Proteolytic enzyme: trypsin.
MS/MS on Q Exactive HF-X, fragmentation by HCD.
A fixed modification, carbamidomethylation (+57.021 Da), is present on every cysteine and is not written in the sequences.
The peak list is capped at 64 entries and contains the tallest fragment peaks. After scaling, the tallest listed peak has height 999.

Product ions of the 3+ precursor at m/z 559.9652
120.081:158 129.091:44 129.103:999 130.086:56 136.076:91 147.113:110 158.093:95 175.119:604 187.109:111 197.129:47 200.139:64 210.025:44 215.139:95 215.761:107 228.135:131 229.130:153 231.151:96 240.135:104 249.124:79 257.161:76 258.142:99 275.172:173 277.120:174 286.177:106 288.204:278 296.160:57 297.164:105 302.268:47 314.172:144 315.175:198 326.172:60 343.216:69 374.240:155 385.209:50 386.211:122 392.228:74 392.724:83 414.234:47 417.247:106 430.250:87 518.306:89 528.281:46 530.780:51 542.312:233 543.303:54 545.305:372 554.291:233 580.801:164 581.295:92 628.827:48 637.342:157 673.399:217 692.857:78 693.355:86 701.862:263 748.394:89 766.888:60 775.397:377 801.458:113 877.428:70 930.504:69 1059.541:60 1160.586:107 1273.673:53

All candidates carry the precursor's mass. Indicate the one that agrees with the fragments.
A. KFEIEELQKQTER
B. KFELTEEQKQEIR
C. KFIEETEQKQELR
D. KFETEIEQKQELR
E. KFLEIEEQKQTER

B, namely KFELTEEQKQEIR.

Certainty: almost certain, 99%
Fragment ions:
120.081  immonium F
158.093  y1-NH3
175.119  y1
197.129  int. LT-H2O
215.139  int. LT
249.124  int. FE-CO
257.161  int. QK
277.120  int. FE
288.204  y2
392.228  y6-H2O++
392.724  y6-NH3++
417.247  y3
528.281  y4-NH3
545.305  y4
554.291  prec-NH3+++
580.801  y9++
628.827  y10-NH3++
637.342  y10++
673.399  y5
692.857  y11-H2O++
693.355  y11-NH3++
701.862  y11++
748.394  b6
766.888  y12-NH3++
775.397  y12++
801.458  y6
877.428  b7
930.504  y7
1059.541  y8
1160.586  y9
1273.673  y10